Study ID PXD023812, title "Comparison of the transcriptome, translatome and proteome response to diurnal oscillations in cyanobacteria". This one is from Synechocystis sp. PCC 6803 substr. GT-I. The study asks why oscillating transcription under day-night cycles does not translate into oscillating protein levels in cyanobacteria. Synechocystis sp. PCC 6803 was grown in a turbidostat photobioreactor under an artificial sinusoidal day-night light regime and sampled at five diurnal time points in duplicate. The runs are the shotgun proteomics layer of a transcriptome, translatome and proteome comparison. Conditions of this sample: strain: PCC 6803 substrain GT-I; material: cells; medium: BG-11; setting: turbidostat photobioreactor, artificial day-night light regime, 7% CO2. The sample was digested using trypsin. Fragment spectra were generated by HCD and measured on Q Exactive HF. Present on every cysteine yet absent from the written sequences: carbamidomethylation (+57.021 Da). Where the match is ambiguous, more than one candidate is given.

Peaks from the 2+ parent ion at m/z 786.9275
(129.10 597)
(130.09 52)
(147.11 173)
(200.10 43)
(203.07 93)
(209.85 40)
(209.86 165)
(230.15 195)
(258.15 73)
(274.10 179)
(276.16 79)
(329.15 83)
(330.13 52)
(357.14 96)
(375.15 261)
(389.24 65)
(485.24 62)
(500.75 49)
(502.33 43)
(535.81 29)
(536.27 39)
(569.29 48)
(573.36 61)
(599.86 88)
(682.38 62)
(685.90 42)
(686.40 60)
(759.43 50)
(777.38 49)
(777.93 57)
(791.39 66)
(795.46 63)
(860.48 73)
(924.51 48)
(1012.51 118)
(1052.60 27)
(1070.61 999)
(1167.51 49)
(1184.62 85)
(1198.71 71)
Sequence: SN[Deamidated]ATKPLTGEALLEK [0.98]
Modifications: deamidation on N2
Chemical formula: C68H117N17O25
Precursor mass error: -0.1 ppm
Source protein: Sll0822 protein (sll0822, Q55432)
Residues: 4-18
Species: Synechocystis sp.
Neutral mass: 1571.840 Da
Order taken from the database: S1-N2, P6-L7, G9-E10
Explained peaks: {"1070.61": "y10", "129.10": "y1-H2O", "375.15": "b4", "230.15": "TK internal", "274.10": "b3", "147.11": "y1", "357.14": "b4-H2O", "203.07": "b2", "599.86": "y11 2+", "1184.62": "b12", "276.16": "y2", "860.48": "y8", "258.15": "y2-H2O", "1198.71": "y11", "389.24": "y3", "485.24": "b5-H2O", "573.36": "y5", "686.40": "y13 2+ iso1", "777.93": "prec-H2O 2+", "130.09": "y1-NH3", "759.43": "y7", "500.75": "b10 2+", "569.29": "PLTGEA internal", "502.33": "y4", "685.90": "y13 2+", "536.27": "b11 2+", "535.81": "y10 2+", "1052.60": "y10-H2O"}